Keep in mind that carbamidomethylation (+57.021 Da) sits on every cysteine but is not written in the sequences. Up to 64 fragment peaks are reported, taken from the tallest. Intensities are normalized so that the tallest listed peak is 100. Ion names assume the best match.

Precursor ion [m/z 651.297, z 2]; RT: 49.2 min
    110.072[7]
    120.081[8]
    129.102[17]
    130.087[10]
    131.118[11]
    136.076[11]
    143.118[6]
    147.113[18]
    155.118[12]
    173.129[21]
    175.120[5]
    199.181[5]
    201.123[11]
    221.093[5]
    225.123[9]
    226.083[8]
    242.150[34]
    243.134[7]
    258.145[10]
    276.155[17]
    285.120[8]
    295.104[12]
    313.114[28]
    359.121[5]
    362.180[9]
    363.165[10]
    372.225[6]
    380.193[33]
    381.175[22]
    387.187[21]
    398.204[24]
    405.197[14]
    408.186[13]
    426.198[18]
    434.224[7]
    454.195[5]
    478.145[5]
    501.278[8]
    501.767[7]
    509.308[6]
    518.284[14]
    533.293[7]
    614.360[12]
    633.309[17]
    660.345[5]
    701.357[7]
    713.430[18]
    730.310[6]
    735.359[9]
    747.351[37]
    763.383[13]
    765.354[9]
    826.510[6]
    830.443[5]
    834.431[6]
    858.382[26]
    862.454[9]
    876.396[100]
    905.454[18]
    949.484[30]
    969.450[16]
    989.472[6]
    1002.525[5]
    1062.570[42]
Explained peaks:
129.102  y1-H2O
130.087  y1-NH3
147.113  y1
173.129  internal-SI-CO
201.123  internal-SI
225.123  internal-IE-H2O
226.083  b2
243.134  internal-IE
258.145  y2-H2O
276.155  y2
285.120  a3
295.104  b3-H2O
313.114  b3
359.121  internal-END
387.187  y3-H2O
398.204  a4
405.197  y3
408.186  b4-H2O
426.198  b4
518.284  y4
633.309  y5
747.351  y6
858.382  y7-H2O
876.396  y7
989.472  y8
Possible identities:
1) [Gln->pyro-Glu]-QNSIENDIEEK (99%)
Modified residues: cyclisation to pyroglutamate on the N-terminus | Formula: C53H84N14O24 | Theoretical neutral mass: 1300.5783 Da | Order not shown by the fragments: Q1-N2

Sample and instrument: Species sampled: Homo sapiens. Peptides were generated by digestion with trypsin. Fragmentation type: HCD.